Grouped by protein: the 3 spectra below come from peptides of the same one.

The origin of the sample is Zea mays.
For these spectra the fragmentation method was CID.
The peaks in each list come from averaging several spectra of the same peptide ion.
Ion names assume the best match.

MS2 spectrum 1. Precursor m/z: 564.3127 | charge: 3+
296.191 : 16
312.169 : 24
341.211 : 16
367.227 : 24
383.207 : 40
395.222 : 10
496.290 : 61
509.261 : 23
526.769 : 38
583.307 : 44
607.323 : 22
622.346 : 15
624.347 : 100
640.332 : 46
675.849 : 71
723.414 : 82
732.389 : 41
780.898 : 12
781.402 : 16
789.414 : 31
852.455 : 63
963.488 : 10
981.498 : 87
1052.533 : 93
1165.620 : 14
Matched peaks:
312.169 y2
383.207 y3
496.290 y4
624.347 y5
723.414 y6
852.455 y7
981.498 y8
1052.533 y9
526.769 y9++
1165.620 y10
583.307 y10++
640.332 y11++
675.849 y12++
732.389 y13++
789.414 y14++
341.211 b3
607.323 y5-NH3
963.488 y8-H2O
780.898 y14-NH3++
395.222 b4-NH3
509.261 b5-NH3
622.346 b6-NH3
781.402 y14-NH3++ isotope
Peptide candidates:
1) LNLANLAEEVQIAHR [firm, 99%]

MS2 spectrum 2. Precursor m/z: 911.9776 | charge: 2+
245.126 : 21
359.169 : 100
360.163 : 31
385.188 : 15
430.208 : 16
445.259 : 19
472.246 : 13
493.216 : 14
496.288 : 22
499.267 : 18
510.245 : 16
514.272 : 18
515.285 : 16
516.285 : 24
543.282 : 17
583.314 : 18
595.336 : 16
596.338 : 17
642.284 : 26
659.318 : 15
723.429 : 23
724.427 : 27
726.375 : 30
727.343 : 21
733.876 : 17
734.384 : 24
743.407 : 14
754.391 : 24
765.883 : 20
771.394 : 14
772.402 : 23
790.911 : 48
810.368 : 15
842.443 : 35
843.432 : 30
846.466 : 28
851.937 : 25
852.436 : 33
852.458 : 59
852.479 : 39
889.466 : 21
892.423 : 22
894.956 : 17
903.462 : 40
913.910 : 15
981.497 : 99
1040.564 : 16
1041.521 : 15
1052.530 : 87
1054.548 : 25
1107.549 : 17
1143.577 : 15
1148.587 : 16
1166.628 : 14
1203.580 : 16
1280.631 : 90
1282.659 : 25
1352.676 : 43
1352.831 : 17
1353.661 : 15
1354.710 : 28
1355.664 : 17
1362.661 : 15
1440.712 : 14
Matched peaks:
496.288 y4
723.429 y6
852.458 y7
981.497 y8
1052.530 y9
583.314 y10++
1280.631 y11
846.466 y15++
245.126 b2
359.169 b3
472.246 b4
543.282 b5
771.394 b7
842.443 b8
1440.712 b13
1148.587 y10-NH3
754.391 b7-NH3
515.285 a5
743.407 a7
903.462 precursor-NH3++
Peptide candidates:
1) MLNLAN[+0.9840]LAEEVQIAHR [firm, 99%]

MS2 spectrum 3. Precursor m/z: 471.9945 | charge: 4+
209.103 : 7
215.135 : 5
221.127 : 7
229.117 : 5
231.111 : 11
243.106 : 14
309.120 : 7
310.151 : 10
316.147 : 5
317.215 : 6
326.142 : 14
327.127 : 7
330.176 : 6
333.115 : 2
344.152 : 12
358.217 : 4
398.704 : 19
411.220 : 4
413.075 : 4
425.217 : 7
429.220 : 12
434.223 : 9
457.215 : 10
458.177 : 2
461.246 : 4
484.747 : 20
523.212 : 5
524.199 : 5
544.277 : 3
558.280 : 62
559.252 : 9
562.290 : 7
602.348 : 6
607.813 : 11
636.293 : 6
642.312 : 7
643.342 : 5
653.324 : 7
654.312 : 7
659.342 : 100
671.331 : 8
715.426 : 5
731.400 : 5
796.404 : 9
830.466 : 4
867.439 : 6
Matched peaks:
461.246 y4
562.290 y5
659.342 y6
330.176 y6++
796.404 y7
398.704 y7++
867.439 y8
434.223 y8++
484.747 y9++
558.280 y10++
607.813 y11++
243.106 b2
344.152 b3
671.331 b6
544.277 y5-H2O
642.312 y6-NH3
326.142 b3-H2O
327.127 b3-NH3
653.324 b6-H2O
654.312 b6-NH3
643.342 a6
209.103 internal-AH
229.117 internal-DL
310.151 internal-TAH
316.147 internal-TVD
457.215 internal-FTAH
Peptide candidates:
1) NQTVDLVFTAHPTQSAR [firm, 99%]

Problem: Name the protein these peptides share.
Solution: Phosphoenolpyruvate carboxylase 1 (PEP1, P04711).

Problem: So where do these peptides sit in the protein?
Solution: MLNLANLAEEVQIAHR (105-120), LNLANLAEEVQIAHR (106-120), NQTVDLVFTAHPTQSAR (167-183).

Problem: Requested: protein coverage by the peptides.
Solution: 33 of its 970 residues (3%).